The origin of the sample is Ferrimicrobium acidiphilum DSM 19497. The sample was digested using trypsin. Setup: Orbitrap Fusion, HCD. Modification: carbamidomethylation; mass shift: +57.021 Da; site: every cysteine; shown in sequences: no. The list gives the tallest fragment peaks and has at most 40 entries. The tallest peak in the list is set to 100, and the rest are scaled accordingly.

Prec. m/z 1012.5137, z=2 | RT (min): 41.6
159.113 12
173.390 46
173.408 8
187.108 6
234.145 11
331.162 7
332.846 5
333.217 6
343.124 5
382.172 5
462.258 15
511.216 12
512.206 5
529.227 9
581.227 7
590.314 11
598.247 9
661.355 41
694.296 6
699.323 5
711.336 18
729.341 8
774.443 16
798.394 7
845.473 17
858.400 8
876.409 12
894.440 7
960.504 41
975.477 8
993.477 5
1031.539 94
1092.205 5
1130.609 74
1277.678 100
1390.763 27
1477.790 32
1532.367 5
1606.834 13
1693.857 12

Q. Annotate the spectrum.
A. 234.15 [y2+ +SK]; 333.22 [y3+ +V]; 462.26 [y4+ +E]; 590.31 [y5+ +Q]; 661.36 [y6+ +A]; 774.44 [y7+ +I]; 845.47 [y8+ +A]; 960.50 [y9+ +D]; 1031.54 [y10+ +A]; 1130.61 [y11+ +V]; 1277.68 [y12+ +F]; 1390.76 [y13+ +L]; 1477.79 [y14+ +S]; 1606.83 [y15+ +E]; 1693.86 [y16+ +S]; 187.11 [b2+ +SV]; 331.16 [b4+ +GS]; 529.23 [b6-H2O+]; 729.34 [b8-H2O+]; 876.41 [b9-H2O+]; 975.48 [b10-H2O+]; 159.11 [a2+]

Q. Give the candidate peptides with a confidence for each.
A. SVGSSESLFVADAIAQEVSK, almost certain

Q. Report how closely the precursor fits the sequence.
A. We calculate m/z 1012.5128, so the error is +0.9 ppm.

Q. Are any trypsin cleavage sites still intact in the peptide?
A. None present.

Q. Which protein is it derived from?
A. Thymidylate synthase ThyX (thyX, A0A0D8FYU4), residues 235 to 254.

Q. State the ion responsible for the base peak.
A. The ion y12+ accounts for m/z 1277.678: the last 12 residues (FVADAIAQEVSK), charge 1+.